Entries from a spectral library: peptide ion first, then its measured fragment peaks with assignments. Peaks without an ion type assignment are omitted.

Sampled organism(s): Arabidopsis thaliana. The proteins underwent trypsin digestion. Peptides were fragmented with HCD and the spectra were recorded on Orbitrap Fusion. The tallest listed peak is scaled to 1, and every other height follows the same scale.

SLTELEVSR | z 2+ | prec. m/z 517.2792
86.096	0.470 [Imm-L/I]
173.128	1.000 [a2]
201.123	0.264 [b2]
408.216	0.226 [y7-H2O^2]
490.257	0.201 [y4]
603.345	0.390 [y5]
732.389	0.330 [y6]
833.435	0.689 [y7]
Posterior probability: 0.99

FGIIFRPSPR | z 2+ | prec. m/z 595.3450
86.096	1.000 [Imm-L/I]
120.081	0.233 [Imm-F]
175.119	0.293 [y1]
205.097	0.124 [b2]
255.145	0.064 [y2-NH3]
272.171	0.060 [y2]
284.197	0.059 [GII internal]
318.181	0.250 [b3]
380.218	0.074 [y6^2]
436.759	0.056 [y7^2]
456.257	0.321 [y4]
717.412	0.056 [b6-NH3]
734.437	0.126 [b6]
742.400	0.491 [y6-NH3]
855.484	0.370 [y7-NH3]
1025.590	0.150 [y9-NH3]
Posterior probability: 0.99

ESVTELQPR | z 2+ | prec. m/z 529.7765
84.045	0.036 [Imm-E-H2O]
86.097	0.085 [Imm-L/I]
102.056	0.060 [a1]
159.115	0.099 [SV-CO internal]
173.130	0.044 [VT-CO internal]
175.121	0.092 [y1]
183.115	0.032 [VT-H2O internal]
187.110	0.070 [SV internal]
189.089	0.113 [a2]
199.074	0.193 [b2-H2O]
201.126	0.051 [VT internal]
203.105	0.045 [TE-CO internal]
213.090	0.089 [TE-H2O internal]
217.085	0.099 [b2]
231.101	0.112 [TE internal]
242.153	0.034 [LQ internal]
255.149	0.112 [y2-NH3]
272.176	0.350 [y2]
298.144	0.095 [b3-H2O]
363.205	0.036 [y6-H2O^2]
372.210	0.029 [y6^2]
399.194	0.127 [b4-H2O]
400.237	0.199 [y3]
513.323	0.641 [y4]
624.357	0.052 [y5-H2O]
642.368	0.460 [y5]
725.408	0.041 [y6-H2O]
743.417	1.000 [y6]
842.486	0.178 [y7]
929.513	0.044 [y8]
Posterior probability: 0.99

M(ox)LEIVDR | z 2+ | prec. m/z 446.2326
86.096	1.000 [Imm-L/I]
102.055	0.104 [Imm-E]
158.093	0.059 [y1-NH3]
175.119	0.548 [y1]
197.129	0.130 [b2-CH4SO]
233.132	0.657 [a2]
261.127	0.253 [b2]
273.119	0.109 [y2-NH3]
290.145	0.110 [y2]
326.170	0.110 [b3-CH4SO]
389.215	0.264 [y3]
390.170	0.134 [b3]
414.236	0.232 [precursor-CH4SO^2]
502.300	0.560 [y4]
613.331	0.129 [y5-H2O]
631.344	0.758 [y5]
744.421	0.187 [y6]
Posterior probability: 0.99

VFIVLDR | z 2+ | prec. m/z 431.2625
86.096	0.678 [Imm-L/I]
120.081	1.000 [Imm-F]
175.119	0.185 [y1]
219.149	0.709 [a2]
229.119	0.151 [LD internal]
247.144	0.268 [b2]
403.229	0.095 [y3]
502.300	0.240 [y4]
615.383	0.560 [y5]
762.454	0.183 [y6]
Posterior probability: 0.95